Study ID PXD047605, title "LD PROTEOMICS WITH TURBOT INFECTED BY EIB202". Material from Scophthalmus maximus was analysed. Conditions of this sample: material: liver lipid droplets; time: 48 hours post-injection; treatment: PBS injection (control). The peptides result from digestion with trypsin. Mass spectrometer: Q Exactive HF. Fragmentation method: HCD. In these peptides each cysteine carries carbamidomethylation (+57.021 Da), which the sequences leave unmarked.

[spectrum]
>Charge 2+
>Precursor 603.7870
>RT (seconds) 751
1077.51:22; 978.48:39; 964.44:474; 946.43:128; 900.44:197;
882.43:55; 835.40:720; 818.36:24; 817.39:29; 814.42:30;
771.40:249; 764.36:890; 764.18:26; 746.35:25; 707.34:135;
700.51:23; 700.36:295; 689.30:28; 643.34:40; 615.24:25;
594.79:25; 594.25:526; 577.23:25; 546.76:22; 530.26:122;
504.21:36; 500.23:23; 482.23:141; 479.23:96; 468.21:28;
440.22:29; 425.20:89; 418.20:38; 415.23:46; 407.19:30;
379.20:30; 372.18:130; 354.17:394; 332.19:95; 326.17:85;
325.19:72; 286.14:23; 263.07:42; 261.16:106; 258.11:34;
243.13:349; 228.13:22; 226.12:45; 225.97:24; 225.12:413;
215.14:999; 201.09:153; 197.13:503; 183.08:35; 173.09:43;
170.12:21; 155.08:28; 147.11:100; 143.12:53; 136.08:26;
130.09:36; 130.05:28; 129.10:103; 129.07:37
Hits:
#1 ELEAGIDM[Oxidation]ANK	0.99
Elemental formula: C49H83N13O20S
Calculated monoisotopic mass: 1205.5598 Da
Bonds covered: 9 of 10
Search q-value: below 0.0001
Neutral mass: 1205.559 Da
Order not fixed by the main ion series: E1-L2
Marked peaks: 129.07 AG internal, 129.10 y1-H2O+, 130.09 y1-NH3+, 147.11 y1+, 173.09 EA-CO internal, 183.08 EA-H2O internal, 201.09 EA internal, 215.14 a2+, 225.12 b2-H2O+, 243.13 b2+, 258.11 EAG internal, 261.16 y2+, 263.07 DM[Oxidation] internal, 286.14 GID internal, 332.19 y3+, 372.18 b3+, 415.23 y4-CH4SO+, 418.20 y8++, 425.20 b4-H2O+, 479.23 y4+, 482.23 b5-H2O+, 500.23 b5+, 530.26 y10-H2O++, 577.23 y5-NH3+, 594.25 y5+, 643.34 y6-CH4SO+, 700.36 y7-CH4SO+, 707.34 y6+, 746.35 y7-H2O+, 764.36 y7+, 771.40 y8-CH4SO+, 817.39 y8-H2O+, 835.40 y8+, 900.44 y9-CH4SO+, 946.43 b9+, 964.44 y9+